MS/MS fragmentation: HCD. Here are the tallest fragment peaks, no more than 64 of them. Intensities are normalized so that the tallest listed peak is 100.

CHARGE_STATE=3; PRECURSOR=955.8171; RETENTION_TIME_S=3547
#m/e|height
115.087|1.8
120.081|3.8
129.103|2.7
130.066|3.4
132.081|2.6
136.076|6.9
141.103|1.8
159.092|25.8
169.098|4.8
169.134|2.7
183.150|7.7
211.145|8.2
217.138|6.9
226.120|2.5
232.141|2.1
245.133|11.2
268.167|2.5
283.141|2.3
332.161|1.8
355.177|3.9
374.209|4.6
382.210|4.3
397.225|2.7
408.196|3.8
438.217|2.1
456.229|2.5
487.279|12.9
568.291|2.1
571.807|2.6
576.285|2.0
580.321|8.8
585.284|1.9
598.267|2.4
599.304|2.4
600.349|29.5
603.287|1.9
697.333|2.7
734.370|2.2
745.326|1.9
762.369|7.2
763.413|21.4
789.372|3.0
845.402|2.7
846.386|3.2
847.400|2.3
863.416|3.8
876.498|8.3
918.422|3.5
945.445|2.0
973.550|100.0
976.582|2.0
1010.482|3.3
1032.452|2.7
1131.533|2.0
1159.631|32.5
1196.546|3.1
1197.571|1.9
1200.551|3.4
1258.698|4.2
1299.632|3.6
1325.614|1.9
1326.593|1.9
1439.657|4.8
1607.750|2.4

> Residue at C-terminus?
Arginine (R)

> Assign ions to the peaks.
232.141 -> y2 +GR, 600.349 -> y6, 763.413 -> y7 +Y, 382.210 -> y7++, 876.498 -> y8 +I, 973.550 -> y9 +P, 487.279 -> y9++, 1159.631 -> y10 +W, 580.321 -> y10++, 1258.698 -> y11 +V, 245.133 -> b2 +IM, 408.196 -> b3 +Y, 576.285 -> b5 +PA, 762.369 -> b6 +W, 863.416 -> b7 +T, 1010.482 -> b8 +F, 1325.614 -> b10 +WE, 1439.657 -> b12 +GG, 1607.750 -> b14 +PA, 571.807 -> y10-NH3++, 845.402 -> b7-H2O, 217.138 -> a2, 734.370 -> a6, 141.103 -> int. PA-CO, 169.098 -> int. PA, 183.150 -> int. PI-CO, 211.145 -> int. PI, 226.120 -> int. GPA, 268.167 -> int. PAV, 283.141 -> int. GGPA, 332.161 -> int. YPA, 355.177 -> int. PAW, 374.209 -> int. PIY, 397.225 -> int. WPI, 456.229 -> int. PAWT, 789.372 -> int. PAWTFW, 120.081 -> F immonium, 136.076 -> Y immonium, 159.092 -> W immonium

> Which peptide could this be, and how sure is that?
IMYPAWTFWEGGPAVWPIYPTGLGR (confidence 99%)